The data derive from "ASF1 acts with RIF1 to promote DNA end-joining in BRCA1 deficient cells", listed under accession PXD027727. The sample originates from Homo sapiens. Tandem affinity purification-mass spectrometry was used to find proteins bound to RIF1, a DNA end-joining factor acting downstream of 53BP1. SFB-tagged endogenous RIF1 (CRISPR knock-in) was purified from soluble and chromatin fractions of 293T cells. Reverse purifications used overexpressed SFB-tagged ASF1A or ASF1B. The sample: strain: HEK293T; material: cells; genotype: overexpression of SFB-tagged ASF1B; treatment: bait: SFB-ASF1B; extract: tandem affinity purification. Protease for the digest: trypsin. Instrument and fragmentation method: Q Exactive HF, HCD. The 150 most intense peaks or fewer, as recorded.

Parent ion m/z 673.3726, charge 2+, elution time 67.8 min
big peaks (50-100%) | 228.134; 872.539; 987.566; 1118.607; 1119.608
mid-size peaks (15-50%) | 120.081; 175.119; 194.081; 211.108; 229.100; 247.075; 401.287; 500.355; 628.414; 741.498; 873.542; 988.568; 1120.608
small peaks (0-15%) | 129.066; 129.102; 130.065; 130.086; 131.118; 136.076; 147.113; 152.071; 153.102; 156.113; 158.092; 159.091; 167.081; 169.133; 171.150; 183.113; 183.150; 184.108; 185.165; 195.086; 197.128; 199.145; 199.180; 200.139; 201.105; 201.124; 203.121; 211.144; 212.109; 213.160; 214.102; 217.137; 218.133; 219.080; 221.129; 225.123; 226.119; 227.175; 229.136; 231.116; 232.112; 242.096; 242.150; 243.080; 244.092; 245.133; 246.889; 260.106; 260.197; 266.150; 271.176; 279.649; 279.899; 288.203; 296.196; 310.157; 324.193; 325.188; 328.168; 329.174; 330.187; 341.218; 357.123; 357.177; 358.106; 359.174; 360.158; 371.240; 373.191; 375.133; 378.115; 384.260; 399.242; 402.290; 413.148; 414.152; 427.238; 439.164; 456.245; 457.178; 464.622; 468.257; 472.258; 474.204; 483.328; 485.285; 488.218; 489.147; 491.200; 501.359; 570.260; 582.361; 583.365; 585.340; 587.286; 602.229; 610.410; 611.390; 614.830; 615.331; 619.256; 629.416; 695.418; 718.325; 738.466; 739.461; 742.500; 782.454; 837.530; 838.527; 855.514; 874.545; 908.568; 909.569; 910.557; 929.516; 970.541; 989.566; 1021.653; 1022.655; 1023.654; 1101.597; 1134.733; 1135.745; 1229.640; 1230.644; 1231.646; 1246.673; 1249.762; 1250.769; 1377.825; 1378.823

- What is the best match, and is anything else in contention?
  VQMDMLQVLLR (0.99)

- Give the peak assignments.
  y1+ 175.119, y2+ 288.203, y3+ 401.287, y4+ 500.355, y5+ 628.414, y6+ 741.498, y7+ 872.539, y8+ 987.566, y9+ 1118.607, y10+ 1246.673, b2+ 228.134, b3+ 359.174, b4+ 474.204, b6+ 718.325, y1-NH3+ 158.092, y2-NH3+ 271.176, y3-NH3+ 384.260, y4-NH3+ 483.328, y5-NH3+ 611.390, y7-NH3+ 855.514, y8-NH3+ 970.541, y8-H2O++ 485.285, y10-NH3+ 1229.640, y10-H2O++ 614.830, b2-NH3+ 211.108, b4-NH3+ 457.178, a2+ 200.139, int VL-CO 185.165, int LL-CO 199.180, int VL 213.160, int ML-CO 217.137, int MD-CO 219.080, int LL 227.175, int QM-CO 232.112, int LQ 242.150, int ML 245.133, int MD 247.075, int QM 260.106, int LQV 341.218, int DML 360.158, int MLQ 373.191, int QMD 375.133, int MDM 378.115, int MLQV 472.258, int DMLQ 488.218, int MDML 491.200, b2-NH3+ M+1 212.109, b2+ M+1 229.136, y3+ M+1 402.290, y4+ M+1 501.359, y10-H2O++ M+1 615.331, y5+ M+1 629.416, y6+ M+1 742.500, y7+ M+1 873.542, y7+ M+2 874.545, y8+ M+1 988.568, y8+ M+2 989.566, y9+ M+1 1119.608, y9+ M+2 1120.608, y10-NH3+ M+1 1230.644, y10-NH3+ M+2 1231.646
Probably co-isolated: VPMVVLQDILAVRPPQIK (3+), giving y1+ 147.113, b2+ 197.128, y2+ 260.197, b3+ 328.168, b4+ 427.238, y5+ 582.361, y6+ 738.466, y7+ 837.530, y8+ 908.568, y9+ 1021.653, y10+ 1134.733, y11+ 1249.762, y12+ 1377.825